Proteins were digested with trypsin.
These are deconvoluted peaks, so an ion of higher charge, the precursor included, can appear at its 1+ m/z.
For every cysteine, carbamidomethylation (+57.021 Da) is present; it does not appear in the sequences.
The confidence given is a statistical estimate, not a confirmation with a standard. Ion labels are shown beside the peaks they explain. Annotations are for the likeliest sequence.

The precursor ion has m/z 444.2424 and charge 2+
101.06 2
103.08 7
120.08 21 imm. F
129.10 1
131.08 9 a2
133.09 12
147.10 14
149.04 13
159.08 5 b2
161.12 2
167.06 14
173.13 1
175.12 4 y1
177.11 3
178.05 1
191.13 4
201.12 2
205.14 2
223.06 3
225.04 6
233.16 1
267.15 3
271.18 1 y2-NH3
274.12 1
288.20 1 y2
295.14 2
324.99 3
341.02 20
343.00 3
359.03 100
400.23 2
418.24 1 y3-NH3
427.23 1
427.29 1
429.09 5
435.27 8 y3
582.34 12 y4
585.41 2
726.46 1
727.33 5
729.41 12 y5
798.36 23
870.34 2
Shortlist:
1. SAFFFLR | secure
Chemical formula: C45H62N10O9
Explained intensity: 22%
Residues whose order the peaks leave open: S1-A2